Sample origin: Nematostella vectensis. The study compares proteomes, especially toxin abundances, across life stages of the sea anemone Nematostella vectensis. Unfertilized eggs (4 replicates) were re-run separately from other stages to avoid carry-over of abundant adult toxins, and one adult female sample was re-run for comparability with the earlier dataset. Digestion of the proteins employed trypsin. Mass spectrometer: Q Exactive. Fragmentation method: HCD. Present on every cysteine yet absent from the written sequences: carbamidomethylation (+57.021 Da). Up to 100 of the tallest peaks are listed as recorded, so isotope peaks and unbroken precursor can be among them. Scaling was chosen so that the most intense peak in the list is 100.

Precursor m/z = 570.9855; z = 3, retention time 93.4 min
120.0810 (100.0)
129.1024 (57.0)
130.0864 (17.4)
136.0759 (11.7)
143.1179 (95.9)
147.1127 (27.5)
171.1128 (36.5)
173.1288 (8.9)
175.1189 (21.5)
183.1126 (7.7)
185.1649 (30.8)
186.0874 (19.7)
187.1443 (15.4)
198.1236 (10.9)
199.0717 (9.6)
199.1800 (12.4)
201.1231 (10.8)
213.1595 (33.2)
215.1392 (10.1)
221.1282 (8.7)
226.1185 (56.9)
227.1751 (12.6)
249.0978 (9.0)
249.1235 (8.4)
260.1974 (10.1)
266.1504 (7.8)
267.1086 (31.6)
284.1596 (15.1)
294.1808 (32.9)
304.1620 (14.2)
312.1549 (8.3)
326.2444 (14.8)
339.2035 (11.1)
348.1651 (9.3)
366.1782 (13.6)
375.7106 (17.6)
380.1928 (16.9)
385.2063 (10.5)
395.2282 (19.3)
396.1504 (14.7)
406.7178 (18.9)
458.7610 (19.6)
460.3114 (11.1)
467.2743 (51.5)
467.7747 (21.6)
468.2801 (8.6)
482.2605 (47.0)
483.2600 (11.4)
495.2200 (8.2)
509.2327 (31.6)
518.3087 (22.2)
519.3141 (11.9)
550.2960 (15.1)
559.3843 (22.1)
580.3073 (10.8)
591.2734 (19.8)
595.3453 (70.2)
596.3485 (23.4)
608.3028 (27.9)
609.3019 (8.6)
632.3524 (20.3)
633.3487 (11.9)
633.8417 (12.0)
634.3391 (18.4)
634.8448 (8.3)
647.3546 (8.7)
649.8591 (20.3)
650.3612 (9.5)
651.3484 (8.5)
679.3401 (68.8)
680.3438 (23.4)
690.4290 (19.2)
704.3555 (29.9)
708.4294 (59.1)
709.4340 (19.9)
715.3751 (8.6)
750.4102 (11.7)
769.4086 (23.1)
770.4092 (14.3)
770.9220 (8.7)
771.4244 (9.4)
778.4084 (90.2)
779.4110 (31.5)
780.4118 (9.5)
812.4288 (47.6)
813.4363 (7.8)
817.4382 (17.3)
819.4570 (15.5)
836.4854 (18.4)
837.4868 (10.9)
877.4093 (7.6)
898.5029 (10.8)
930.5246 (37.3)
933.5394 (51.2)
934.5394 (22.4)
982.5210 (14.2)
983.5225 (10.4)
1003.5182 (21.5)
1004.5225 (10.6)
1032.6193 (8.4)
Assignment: AVIEHEVPQILSTFK
ID confidence: 99%
Runners-up: n/a
Modifications: none
Formula: C79H127N19O23
Calculated mass: 1709.9352 Da
Cleavages seen: 12 of 14
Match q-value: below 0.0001
Neutral mass: 1709.935 Da
Peak annotations: imm F = 120.0810, y1-H2O = 129.1024, y1-NH3 = 130.0864, a2 = 143.1179, y1 = 147.1127, b2 = 171.1128, int LS-CO = 173.1288, int LS-H2O = 183.1126, int VI-CO = 185.1649, int PQ-CO = 198.1236, int IL-CO = 199.1800, int LS = 201.1231, int VI = 213.1595, int TF-CO = 221.1282, int PQ = 226.1185, int IL = 227.1751, int EH-H2O = 249.0978, int TF = 249.1235, int EH = 267.1086, y2 = 294.1808, int PQI = 339.2035, int HEV-H2O = 348.1651, int HEV = 366.1782, int IEH = 380.1928, y3 = 395.2282, int EHE = 396.1504, y8-NH3^2 = 458.7610, y8^2 = 467.2743, y8^2 iso1 = 467.7747, y8^2 iso2 = 468.2801, y4 = 482.2605, y4 iso1 = 483.2600, int EHEV = 495.2200, int IEHE = 509.2327, b5 = 550.2960, y5 = 595.3453, y5 iso1 = 596.3485, y11^2 = 649.8591, y11^2 iso1 = 650.3612, a6 = 651.3484, b6 = 679.3401, b6 iso1 = 680.3438, y6 = 708.4294, y6 iso1 = 709.4340, a7 = 750.4102, y13^2 = 770.9220, y13^2 iso1 = 771.4244, b7 = 778.4084, b7 iso1 = 779.4110, b7 iso2 = 780.4118, y7-NH3 = 819.4570, y7 = 836.4854, y7 iso1 = 837.4868, y8 = 933.5394, y8 iso1 = 934.5394, b9 = 1003.5182, b9 iso1 = 1004.5225